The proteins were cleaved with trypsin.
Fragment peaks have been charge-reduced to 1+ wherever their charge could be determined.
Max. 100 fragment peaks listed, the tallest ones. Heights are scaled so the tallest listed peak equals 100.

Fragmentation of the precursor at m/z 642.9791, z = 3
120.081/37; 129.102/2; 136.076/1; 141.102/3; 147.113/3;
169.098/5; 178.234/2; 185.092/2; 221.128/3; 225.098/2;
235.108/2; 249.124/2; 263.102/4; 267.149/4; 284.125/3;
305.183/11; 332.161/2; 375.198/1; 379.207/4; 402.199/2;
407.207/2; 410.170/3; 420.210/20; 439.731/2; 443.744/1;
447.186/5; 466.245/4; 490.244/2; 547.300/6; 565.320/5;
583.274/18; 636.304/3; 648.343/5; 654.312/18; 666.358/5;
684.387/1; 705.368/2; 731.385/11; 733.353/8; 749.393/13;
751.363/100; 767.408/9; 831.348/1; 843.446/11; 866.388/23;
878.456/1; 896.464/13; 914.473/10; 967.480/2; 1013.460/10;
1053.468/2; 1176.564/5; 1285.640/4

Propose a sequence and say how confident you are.
IQHSVTTFFDPAYN(deam)GTK
How sure: 0.99
Runners-up: none found

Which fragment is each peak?
mz,ion
120.081,Imm-F
129.102,y1-H2O
136.076,Imm-Y
141.102,int. PA-CO
147.113,y1
169.098,int. PA
221.128,int. TF-CO
225.098,int. HS
235.108,int. AY
249.124,int. TF
263.102,int. FD
284.125,int. DPA
305.183,y3
332.161,int. PAY
375.198,b7-H2O++
379.207,b3
402.199,y4-H2O
410.170,int. FFD
420.210,y4
447.186,int. DPAY
466.245,b4
547.300,b5-H2O
583.274,y5
636.304,y6-H2O
648.343,b6-H2O
654.312,y6
666.358,b6
733.353,y7-H2O
749.393,b7-H2O
751.363,y7
767.408,b7
866.388,y8
896.464,b8-H2O
914.473,b8
1013.460,y9
1176.564,b10

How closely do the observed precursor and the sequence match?
A theoretical m/z of 642.9793 puts the error at -0.2 ppm.

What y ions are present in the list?
y1, y3, y4, y5, y6, y7, y8 and y9.

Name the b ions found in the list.
b3, b4, b6, b7, b8 and b10.